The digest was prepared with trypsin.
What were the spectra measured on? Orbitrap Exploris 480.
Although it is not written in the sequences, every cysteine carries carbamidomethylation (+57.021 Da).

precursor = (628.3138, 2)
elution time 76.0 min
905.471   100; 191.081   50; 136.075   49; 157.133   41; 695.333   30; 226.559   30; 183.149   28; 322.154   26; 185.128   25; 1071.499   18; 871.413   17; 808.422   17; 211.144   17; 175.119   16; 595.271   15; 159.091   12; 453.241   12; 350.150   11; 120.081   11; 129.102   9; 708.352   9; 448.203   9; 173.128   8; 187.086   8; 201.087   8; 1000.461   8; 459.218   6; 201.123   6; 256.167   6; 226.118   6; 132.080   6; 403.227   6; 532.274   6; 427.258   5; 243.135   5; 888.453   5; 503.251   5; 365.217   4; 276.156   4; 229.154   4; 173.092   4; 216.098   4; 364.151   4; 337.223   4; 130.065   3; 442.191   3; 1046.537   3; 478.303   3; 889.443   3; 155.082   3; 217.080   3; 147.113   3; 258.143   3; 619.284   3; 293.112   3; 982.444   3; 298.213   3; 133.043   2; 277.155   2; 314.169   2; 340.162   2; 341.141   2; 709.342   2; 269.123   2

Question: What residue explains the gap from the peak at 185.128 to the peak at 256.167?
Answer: Spacing 71.039 -> alanine (A), residue mass 71.037.

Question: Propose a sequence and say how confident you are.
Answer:
1. ALAEYLFGDEK, 99%

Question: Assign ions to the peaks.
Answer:
* 147.113 = y1
* 276.156 = y2
* 448.203 = y4
* 595.271 = y5
* 708.352 = y6
* 871.413 = y7
* 1000.461 = y8
* 1071.499 = y9
* 185.128 = b2
* 256.167 = b3
* 808.422 = b7
* 129.102 = y1-18
* 258.143 = y2-18
* 982.444 = y8-18
* 157.133 = a2
* 314.169 = int LAE
* 364.151 = int AEY
* 120.081 = imm F
* 136.075 = imm Y